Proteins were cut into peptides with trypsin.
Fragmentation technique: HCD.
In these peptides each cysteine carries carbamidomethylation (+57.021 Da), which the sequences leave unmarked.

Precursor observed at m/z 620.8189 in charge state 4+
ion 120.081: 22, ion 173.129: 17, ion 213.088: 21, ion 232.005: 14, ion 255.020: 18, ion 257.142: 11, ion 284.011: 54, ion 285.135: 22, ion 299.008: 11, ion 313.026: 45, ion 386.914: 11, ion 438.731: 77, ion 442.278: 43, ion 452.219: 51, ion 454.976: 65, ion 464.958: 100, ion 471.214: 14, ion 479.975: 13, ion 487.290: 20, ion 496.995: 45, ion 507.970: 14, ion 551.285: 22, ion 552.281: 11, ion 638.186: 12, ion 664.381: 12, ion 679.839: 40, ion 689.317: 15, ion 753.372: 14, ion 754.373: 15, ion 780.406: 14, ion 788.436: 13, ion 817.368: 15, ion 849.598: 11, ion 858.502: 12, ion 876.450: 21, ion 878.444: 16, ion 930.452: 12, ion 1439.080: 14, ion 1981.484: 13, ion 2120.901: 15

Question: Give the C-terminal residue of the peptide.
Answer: Lysine, written K.

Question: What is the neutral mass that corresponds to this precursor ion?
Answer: Multiplying (m/z − 1.00728) by 4 gives a neutral mass of 2479.246 Da.

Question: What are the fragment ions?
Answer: {"y4": 452.219, "y5 +V": 551.285, "y6 +I": 664.381, "y8 +PD": 876.450, "y8++": 438.731, "b2 +HF": 285.135, "b3 +W": 471.214, "b5 +AF": 689.317, "b6 +Q": 817.368, "b7 +L": 930.452, "b11++": 679.839, "b12++ +F": 753.372, "y5-CH4SO": 487.290, "a2": 257.142, "F immonium": 120.081}

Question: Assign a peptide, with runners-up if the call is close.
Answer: HFWAFQLQGKDFVPDIVTM(+15.99)GK [near certain, 99%]

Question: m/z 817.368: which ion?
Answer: Peak m/z 817.368 -> b6: the first 6 residues (HFWAFQ), charge 1+.

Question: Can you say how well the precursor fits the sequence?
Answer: Taking 620.8162 as the calculated m/z, the error equals +4.3 ppm.